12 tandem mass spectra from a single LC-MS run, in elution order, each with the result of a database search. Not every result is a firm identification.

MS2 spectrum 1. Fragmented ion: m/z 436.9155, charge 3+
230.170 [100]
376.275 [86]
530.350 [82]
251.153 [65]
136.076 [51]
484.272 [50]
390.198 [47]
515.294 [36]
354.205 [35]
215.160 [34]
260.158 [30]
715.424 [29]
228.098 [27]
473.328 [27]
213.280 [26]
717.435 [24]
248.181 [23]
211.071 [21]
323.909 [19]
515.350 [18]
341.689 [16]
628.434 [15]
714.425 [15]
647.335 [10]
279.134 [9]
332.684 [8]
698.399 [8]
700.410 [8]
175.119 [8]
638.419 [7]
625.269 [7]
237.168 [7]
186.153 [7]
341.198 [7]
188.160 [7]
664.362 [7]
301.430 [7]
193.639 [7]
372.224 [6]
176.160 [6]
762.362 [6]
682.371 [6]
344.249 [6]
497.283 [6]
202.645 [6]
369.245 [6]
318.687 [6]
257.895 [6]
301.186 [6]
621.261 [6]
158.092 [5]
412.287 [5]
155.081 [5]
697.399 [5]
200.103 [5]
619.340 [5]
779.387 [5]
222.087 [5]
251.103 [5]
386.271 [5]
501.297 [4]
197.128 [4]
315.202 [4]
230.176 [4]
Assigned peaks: 376.28 y(1), 473.33 y(2), 237.17 y(2)++, 530.35 y(3), 386.27 b(1), 193.64 b(1)++, 501.30 b(2), 251.15 b(2)++, 664.36 b(3), 332.68 b(3)++, 779.39 b(4), 390.20 b(4)++, 484.27 b(2)-NH3, 647.34 b(3)-NH3, 762.36 b(4)-NH3, 155.08 internal GP, 136.08 Y immonium, 230.17 tag ion
Putative IDs:
#1 [+229.1629]-RDYN[+0.9840]GPK[+229.1629] [0.99]
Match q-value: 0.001

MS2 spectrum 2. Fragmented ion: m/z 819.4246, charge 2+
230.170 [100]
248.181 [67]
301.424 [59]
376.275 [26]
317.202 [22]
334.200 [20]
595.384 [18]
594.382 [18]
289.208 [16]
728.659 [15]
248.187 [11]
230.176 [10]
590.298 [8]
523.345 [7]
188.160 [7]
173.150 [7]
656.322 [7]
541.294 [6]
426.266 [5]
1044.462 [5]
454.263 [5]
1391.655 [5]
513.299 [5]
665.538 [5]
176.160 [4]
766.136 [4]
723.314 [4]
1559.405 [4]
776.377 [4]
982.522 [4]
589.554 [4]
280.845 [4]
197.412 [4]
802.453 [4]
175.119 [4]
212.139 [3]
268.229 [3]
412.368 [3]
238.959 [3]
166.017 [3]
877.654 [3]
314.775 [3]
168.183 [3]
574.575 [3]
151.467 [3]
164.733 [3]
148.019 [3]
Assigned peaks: 376.28 y(1), 523.35 y(2), 594.38 y(3), 317.20 b(1), 454.26 b(2), 541.29 b(3), 656.32 b(4), 289.21 a(1), 426.27 a(2), 513.30 a(3), 230.17 tag ion, 595.38 y(3) M+1
Putative IDs:
#1 [+229.1629]-SHSDNGTDAFK[+229.1629] with an M+1 precursor [0.85]
#2 [+229.1629]-SHSDN[+0.9840]GTDAFK[+229.1629] [0.15]
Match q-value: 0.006

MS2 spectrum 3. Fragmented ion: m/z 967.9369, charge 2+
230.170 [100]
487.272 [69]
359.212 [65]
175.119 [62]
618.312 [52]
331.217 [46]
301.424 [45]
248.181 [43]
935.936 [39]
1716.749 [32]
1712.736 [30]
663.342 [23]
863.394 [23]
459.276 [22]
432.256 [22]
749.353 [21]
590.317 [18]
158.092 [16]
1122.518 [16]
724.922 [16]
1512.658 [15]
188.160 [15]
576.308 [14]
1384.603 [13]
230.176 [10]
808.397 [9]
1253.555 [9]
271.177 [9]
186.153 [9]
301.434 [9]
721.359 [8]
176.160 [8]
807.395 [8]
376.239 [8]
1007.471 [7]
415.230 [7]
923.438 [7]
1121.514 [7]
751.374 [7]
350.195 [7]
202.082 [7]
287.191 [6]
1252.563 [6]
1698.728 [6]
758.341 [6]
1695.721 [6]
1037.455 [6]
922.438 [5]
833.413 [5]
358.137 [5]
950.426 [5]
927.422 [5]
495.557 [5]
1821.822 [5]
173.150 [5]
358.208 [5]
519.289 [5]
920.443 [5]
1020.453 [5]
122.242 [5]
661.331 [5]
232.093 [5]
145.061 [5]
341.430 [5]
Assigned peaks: 175.12 y(1), 432.26 y(4), 519.29 y(5), 576.31 y(6), 663.34 y(7), 359.21 b(1), 487.27 b(2), 618.31 b(3), 749.35 b(4), 863.39 b(5), 950.43 b(6), 1037.46 b(7), 158.09 y(1)-NH3, 271.18 y(2)-NH3, 358.21 y(3)-NH3, 415.23 y(4)-NH3, 833.41 y(9)-CH4SO, 920.44 y(10)-CH4SO, 1007.47 y(11)-CH4SO, 1121.51 y(12)-CH4SO, 1252.56 y(13)-CH4SO, 331.22 a(1), 459.28 a(2), 590.32 a(3), 721.36 a(4), 922.44 a(6), 145.06 internal SG, 202.08 internal NS, 232.09 internal SSG, 230.17 tag ion, 923.44 a(6) M+1, 1122.52 y(12)-CH4SO M+1
Putative IDs:
#1 [+229.1629]-EQMMNSSM[+15.9949]SSGSGSLR with an M+1 precursor [0.99]
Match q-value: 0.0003

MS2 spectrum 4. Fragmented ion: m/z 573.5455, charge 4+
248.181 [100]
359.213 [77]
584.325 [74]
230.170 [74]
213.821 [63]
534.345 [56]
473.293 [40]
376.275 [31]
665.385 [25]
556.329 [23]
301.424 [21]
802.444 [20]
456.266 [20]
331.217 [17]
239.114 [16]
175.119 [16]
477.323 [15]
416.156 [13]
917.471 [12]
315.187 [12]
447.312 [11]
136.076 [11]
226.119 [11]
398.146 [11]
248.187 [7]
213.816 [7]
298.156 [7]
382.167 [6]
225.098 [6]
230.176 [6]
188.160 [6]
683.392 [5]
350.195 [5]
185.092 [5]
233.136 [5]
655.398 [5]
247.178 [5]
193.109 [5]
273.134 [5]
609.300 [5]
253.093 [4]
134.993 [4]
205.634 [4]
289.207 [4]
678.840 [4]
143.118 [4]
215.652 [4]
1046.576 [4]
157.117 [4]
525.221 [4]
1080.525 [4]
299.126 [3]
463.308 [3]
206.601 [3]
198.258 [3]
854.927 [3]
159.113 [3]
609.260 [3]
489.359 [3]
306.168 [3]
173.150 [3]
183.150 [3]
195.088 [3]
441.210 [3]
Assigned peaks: 376.28 y(1), 477.32 y(2), 534.35 y(3), 665.39 y(4), 802.44 y(5), 917.47 y(6), 1080.53 y(7), 609.30 y(8)++, 359.21 b(1), 456.27 b(2), 584.33 b(3), 683.39 b(4), 678.84 b(10)-NH3++, 331.22 a(1), 556.33 a(3), 655.40 a(4), 225.10 internal N[+0.9840]H-CO, 226.12 internal PQ, 239.11 internal TH, 253.09 internal N[+0.9840]H, 416.16 internal HYN[+0.9840], 441.21 internal TTTH, 136.08 Y immonium, 230.17 tag ion
Putative IDs:
#1 [+229.1629]-EPQVSTTTHYN[+0.9840]HMGTK[+229.1629] with an M+1 precursor [0.90]

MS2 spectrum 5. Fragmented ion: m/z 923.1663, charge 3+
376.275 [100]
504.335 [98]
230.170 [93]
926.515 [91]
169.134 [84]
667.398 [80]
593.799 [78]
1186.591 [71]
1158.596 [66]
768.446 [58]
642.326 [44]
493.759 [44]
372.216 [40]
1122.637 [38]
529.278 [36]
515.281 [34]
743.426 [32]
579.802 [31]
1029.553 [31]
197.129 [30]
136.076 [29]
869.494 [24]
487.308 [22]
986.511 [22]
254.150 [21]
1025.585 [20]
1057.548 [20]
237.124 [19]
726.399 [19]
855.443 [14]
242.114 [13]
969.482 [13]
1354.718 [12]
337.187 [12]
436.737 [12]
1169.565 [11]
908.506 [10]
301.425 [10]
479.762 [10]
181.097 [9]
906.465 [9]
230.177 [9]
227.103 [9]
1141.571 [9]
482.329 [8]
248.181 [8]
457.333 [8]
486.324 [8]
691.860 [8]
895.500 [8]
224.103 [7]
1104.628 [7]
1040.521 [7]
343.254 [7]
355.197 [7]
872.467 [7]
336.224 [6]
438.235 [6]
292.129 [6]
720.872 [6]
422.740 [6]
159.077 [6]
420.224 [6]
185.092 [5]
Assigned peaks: 376.28 y(1), 743.43 b(5), 872.47 b(6), 986.51 b(7), 969.48 b(7)-NH3, 1186.59 b(19)-H2O++, 136.08 Y immonium, 230.17 tag ion
Putative IDs:
#1 [+229.1629]-FPPATENFLYHLAAAEQM[+15.9949]LK[+229.1629] with an M+2 precursor [0.60]

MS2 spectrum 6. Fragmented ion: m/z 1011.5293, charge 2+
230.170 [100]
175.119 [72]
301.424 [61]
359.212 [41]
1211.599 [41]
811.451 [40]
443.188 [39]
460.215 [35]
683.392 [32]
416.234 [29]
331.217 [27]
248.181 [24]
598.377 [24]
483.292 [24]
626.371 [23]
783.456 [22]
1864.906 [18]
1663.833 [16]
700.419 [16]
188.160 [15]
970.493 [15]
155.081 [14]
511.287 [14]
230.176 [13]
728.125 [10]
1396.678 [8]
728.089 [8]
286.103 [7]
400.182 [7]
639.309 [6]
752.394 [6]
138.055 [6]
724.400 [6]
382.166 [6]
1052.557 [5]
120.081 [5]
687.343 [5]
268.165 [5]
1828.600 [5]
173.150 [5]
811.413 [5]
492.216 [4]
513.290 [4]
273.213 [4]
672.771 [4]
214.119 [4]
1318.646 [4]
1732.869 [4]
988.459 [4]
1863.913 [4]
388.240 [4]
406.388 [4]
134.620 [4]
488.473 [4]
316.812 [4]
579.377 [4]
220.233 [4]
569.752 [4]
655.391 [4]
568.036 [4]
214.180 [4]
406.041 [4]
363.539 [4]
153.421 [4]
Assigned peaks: 175.12 y(1), 460.22 y(4), 687.34 y(7), 970.49 y(10), 1211.60 y(13), 1396.68 y(15), 1663.83 y(18), 359.21 b(1), 416.23 b(2), 513.29 b(3), 626.37 b(4), 683.39 b(5), 811.45 b(6), 1052.56 b(9), 443.19 y(4)-NH3, 331.22 a(1), 388.24 a(2), 598.38 a(4), 783.46 a(6), 155.08 internal GP, 268.17 internal GPL, 286.10 internal P[+15.9949]GD, 511.29 internal P[+15.9949]GLGGL, 230.17 tag ion
Putative IDs:
#1 [+229.1629]-EGPLGQPGSP[+15.9949]GLGGLP[+15.9949]GDR [0.70]

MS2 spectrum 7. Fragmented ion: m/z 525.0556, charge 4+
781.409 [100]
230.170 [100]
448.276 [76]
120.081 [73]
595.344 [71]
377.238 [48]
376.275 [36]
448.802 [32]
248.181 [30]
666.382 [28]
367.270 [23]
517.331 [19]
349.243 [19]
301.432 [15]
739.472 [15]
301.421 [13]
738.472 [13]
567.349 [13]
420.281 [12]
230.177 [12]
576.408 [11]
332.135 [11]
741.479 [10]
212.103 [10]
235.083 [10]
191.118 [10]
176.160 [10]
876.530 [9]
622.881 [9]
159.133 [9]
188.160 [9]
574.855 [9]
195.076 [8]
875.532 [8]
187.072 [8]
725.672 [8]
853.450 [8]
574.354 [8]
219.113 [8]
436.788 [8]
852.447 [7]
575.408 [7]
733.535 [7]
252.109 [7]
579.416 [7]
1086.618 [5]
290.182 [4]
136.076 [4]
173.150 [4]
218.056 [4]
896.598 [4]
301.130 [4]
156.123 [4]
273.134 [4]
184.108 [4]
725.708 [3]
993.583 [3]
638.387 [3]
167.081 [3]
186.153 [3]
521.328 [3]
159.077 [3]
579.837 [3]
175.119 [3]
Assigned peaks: 376.28 y(1), 733.54 y(2), 367.27 y(2)++, 896.60 y(3), 448.80 y(3)++, 517.33 y(4)++, 574.35 y(5)++, 622.88 y(6)++, 377.24 b(1), 448.28 b(2), 595.34 b(3), 666.38 b(4), 781.41 b(5), 852.45 b(6), 349.24 a(1), 420.28 a(2), 567.35 a(3), 638.39 a(4), 159.08 internal AD-CO, 184.11 internal PN-CO, 187.07 internal AD, 191.12 internal AF-CO, 212.10 internal PN, 219.11 internal AF, 252.11 internal NH, 273.13 internal HY-CO, 301.13 internal HY, 521.33 internal YK[+229.1629], 120.08 F immonium, 136.08 Y immonium, 230.17 tag ion, 574.86 y(5)++ M+1, 853.45 b(6) M+1
Putative IDs:
#1 [+229.1629]-FAFADAPNHYK[+229.1629]K[+229.1629] with an M+1 precursor [0.99]
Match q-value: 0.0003

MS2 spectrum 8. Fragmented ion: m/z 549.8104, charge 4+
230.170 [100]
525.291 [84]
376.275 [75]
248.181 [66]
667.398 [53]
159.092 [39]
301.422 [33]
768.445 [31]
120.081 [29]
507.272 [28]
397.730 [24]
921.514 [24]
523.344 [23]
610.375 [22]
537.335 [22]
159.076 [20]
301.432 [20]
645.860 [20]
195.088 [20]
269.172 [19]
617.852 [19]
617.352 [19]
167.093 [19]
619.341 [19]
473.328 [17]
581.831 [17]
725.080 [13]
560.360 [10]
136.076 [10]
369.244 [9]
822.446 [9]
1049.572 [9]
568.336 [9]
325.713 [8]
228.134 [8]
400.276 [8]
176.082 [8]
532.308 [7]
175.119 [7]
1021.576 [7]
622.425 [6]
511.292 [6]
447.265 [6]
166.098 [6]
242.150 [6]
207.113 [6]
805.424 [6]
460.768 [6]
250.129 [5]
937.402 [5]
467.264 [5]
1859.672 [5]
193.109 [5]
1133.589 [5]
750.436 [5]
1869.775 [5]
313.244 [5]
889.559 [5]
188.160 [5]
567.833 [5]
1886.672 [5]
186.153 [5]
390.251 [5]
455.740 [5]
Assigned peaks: 376.28 y(1), 523.34 y(2), 610.38 y(3), 667.40 y(4), 768.45 y(5), 822.45 b(4), 921.51 b(5), 1049.57 b(6), 525.29 b(6)++, 581.83 b(7)++, 617.35 b(8)++, 645.86 b(9)++, 750.44 y(5)-H2O, 532.31 b(2)-NH3, 619.34 b(3)-NH3, 805.42 b(4)-NH3, 1021.58 a(6), 159.08 internal TG, 167.09 internal GH-CO, 195.09 internal GH, 228.13 internal VQ, 242.15 internal QL, 120.08 F immonium, 136.08 Y immonium, 159.09 W immonium, 230.17 tag ion, 617.85 b(8)++ M+1
Putative IDs:
#1 [+229.1629]-RYSWVQLAGHTGSFK[+229.1629] with an M+1 precursor [0.99]
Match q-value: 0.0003

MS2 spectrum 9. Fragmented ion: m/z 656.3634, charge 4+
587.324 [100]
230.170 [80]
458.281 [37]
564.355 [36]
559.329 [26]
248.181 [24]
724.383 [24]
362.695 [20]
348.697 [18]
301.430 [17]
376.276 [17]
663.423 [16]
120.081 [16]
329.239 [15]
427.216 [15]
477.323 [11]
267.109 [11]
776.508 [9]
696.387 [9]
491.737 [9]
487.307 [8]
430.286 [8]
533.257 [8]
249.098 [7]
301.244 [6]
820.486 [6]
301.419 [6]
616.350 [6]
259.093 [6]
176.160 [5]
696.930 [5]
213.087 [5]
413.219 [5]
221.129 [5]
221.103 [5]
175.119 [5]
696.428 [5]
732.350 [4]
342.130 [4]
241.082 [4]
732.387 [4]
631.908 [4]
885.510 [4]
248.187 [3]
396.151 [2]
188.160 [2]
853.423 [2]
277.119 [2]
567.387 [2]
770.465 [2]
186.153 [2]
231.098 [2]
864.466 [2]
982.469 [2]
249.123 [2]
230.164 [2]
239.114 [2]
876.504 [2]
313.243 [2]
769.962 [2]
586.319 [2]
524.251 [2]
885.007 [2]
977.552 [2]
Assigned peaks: 376.28 y(1), 477.32 y(2), 564.36 y(3), 663.42 y(4), 776.51 y(5), 567.39 y(6)++, 631.91 y(7)++, 696.43 y(8)++, 769.96 y(9)++, 820.49 y(10)++, 885.01 y(11)++, 329.24 b(1), 458.28 b(2), 587.32 b(3), 724.38 b(4), 362.70 b(4)++, 853.42 b(5), 427.22 b(5)++, 982.47 b(6), 491.74 b(6)++, 533.26 b(7)-H2O++, 301.24 a(1), 430.29 a(2), 559.33 a(3), 696.39 a(4), 213.09 internal ET-H2O, 221.13 internal TF-CO, 231.10 internal ET, 239.11 internal EH-CO, 241.08 internal EE-H2O, 249.10 internal EH-H2O, 249.12 internal TF, 259.09 internal EE, 267.11 internal EH, 277.12 internal FE, 396.15 internal EEH, 487.31 internal EK[+229.1629], 616.35 internal EEK[+229.1629], 120.08 F immonium, 230.17 tag ion, 696.93 y(8)++ M+1, 770.47 y(9)++ M+1, 885.51 y(11)++ M+1
Putative IDs:
#1 [+229.1629]-VEEHEETFEEK[+229.1629]LVSTK[+229.1629] with an M+1 precursor [0.99]
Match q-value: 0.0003

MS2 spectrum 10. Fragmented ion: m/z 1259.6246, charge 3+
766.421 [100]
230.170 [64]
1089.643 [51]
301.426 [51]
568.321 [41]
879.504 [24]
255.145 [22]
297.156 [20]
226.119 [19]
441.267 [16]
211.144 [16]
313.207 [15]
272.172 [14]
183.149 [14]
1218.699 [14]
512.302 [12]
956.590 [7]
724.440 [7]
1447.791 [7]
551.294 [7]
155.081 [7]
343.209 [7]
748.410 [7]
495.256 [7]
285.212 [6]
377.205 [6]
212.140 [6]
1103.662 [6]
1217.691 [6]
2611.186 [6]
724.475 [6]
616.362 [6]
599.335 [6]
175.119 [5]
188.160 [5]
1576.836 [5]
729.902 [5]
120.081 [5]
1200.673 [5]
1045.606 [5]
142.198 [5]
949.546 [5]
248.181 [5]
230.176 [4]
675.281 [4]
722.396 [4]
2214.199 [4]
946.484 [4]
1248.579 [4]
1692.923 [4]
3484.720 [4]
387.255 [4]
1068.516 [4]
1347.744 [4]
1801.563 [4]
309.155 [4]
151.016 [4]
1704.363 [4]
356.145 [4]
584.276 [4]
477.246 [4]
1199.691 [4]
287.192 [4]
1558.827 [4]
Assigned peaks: 175.12 y(1), 272.17 y(2), 343.21 y(3), 568.32 y(6), 766.42 y(8), 879.50 y(9), 1089.64 y(11), 1217.69 y(12), 1447.79 y(14), 1576.84 y(15), 377.21 b(1), 255.15 y(2)-NH3, 551.29 y(6)-NH3, 748.41 y(8)-H2O, 1199.69 y(12)-H2O, 1200.67 y(12)-NH3, 1558.83 y(15)-H2O, 441.27 b(2)-CH4SO, 512.30 b(3)-CH4SO, 599.34 b(4)-CH4SO, 956.59 b(5)-CH4SO, 1103.66 b(6)-CH4SO, 155.08 internal PG, 183.15 internal PL-CO, 211.14 internal PL, 226.12 internal QP, 297.16 internal PGAA, 356.15 internal PEE, 495.26 internal PTPGAA, 120.08 F immonium, 230.17 tag ion, 1218.70 y(12) M+1
Putative IDs:
#1 [+229.1629]-M[+15.9949]QASK[+229.1629]FPEEGGFGDEDETEQPLLPTPGAAPR with an M+1 precursor [0.90]
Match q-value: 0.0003

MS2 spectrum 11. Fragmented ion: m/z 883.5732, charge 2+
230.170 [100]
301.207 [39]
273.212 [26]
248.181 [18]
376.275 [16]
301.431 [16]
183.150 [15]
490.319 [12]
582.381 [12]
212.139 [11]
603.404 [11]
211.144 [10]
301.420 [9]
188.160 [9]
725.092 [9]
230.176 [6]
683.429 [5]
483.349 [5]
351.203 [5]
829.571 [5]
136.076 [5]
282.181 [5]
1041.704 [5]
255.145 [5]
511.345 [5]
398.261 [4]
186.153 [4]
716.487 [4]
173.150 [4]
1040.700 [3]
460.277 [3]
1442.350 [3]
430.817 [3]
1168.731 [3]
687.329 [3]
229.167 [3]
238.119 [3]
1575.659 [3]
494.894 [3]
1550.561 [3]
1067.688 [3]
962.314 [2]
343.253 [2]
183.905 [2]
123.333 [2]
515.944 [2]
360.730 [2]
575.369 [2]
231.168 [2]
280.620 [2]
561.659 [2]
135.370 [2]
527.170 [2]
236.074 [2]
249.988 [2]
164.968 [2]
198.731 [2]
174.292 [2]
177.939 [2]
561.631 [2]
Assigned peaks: 376.28 y(1), 490.32 y(2), 603.40 y(3), 716.49 y(4), 829.57 y(5), 301.21 b(1), 398.26 b(2), 511.35 b(3), 582.38 b(4), 683.43 b(5), 460.28 b(7)-NH3++, 273.21 a(1), 483.35 a(3), 282.18 internal PLA, 230.17 tag ion
Putative IDs:
#1 [+229.1629]-APLATPRLLINK[+229.1629] with an M+1 precursor [0.90]
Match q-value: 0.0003

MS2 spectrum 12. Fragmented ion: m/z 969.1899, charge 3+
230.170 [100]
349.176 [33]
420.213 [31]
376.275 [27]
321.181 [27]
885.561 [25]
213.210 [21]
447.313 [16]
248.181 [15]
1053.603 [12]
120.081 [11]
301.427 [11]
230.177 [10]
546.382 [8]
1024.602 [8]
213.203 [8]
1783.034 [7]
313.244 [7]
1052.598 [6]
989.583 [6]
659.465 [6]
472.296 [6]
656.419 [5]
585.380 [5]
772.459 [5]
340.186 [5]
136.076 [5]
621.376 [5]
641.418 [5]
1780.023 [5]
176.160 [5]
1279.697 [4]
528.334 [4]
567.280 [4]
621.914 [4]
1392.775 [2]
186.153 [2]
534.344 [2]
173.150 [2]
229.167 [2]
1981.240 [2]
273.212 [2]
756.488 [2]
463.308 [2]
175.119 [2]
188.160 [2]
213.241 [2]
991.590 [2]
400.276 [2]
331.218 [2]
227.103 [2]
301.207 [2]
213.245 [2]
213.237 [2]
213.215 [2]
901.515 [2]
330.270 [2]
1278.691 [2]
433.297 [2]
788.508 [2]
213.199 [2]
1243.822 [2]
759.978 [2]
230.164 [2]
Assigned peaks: 376.28 y(1), 463.31 y(2), 534.34 y(3), 621.38 y(4), 989.58 y(8), 301.21 b(1), 400.28 b(2), 528.33 b(3), 641.42 b(4), 772.46 b(5), 273.21 a(1), 230.17 tag ion
Putative IDs:
#1 [+229.1629]-AVQLMQQMANSN[+0.9840]GSILPSALSASK[+229.1629] [0.55]
#2 [+229.1629]-AVQLMQ[+0.9840]QMANSNGSILPSALSASK[+229.1629] [0.15]
#3 [+229.1629]-AVQLMQQMAN[+0.9840]SNGSILPSALSASK[+229.1629] [0.10]

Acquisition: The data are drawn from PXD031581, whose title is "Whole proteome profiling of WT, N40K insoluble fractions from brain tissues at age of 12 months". The sample is from Mus musculus. Sample conditions: run type: fraction series; material: hippocampus; time: 12 months of age; extract: RIPA-insoluble fraction (8 M urea, 2% SDS); tmt mix: wild type and N40K transgenic; fraction: 32. Cleaved with trypsin. The mass spectrometer used was Q Exactive HF, with HCD as the fragmentation method.